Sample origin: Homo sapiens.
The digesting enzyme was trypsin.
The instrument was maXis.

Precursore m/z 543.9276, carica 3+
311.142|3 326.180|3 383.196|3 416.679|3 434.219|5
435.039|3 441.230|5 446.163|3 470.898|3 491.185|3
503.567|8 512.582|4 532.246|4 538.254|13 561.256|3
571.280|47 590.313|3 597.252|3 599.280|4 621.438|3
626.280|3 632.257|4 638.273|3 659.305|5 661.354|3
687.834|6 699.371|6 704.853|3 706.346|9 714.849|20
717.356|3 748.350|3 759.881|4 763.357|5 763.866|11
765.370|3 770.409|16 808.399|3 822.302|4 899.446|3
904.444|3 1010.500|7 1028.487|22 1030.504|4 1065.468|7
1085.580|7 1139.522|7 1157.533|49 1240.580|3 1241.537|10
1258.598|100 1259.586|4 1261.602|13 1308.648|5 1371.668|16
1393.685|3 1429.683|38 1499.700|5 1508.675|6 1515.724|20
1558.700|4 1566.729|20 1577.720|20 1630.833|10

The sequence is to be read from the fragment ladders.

From precursor m/z 543.9276 and charge 3+, the neutral mass comes to 1628.761 Da.

The y series is read from the C-terminus and starts from water plus a proton (19.018):
y(n) 434.219: +415.201 = an open gap
y(n) 571.280: +137.061 = H
y(n) 699.371: +128.091 = K
y(n) 770.409: +71.038 = A
y(n) 899.446: +129.037 = E
y(n) 1028.487: +129.041 = E
y(n) 1157.533: +129.046 = E
y(n) 1258.598: +101.065 = T
y(n) 1371.668: +113.070 = L/I
y(n) 1515.724: +144.056 = a gap, perhaps G + S
Delta mass, final y ion to intact peptide (MH+): 114.04 = N

The steps fix N[144.056 Da]LTEEEAKH[415.201 Da], where a mass stands for residues that they leave open. Mass does not tell L from I, so L stands for either.

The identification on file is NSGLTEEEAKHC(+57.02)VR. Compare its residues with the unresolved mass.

The gap of 144.056 is SG, calculated 144.053.
The gap of 415.201 is C(+57.02)VR, calculated 415.200.
Total: 1628.758 Da calculated, 1628.761 Da from the precursor.

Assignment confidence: almost certain
Peak annotations:
  1258.598 y10
  1157.533 y9
  571.280 y4
  1028.487 y8
  1515.724 y13
  714.849 y12++
  770.409 y6
  1371.668 y11
  538.254 prec-NH3+++
  706.346 y12-NH3++
  1139.522 y9-H2O
  699.371 y5
  441.230 y7-H2O++
  434.219 y3
  899.446 y7
  1240.580 y10-H2O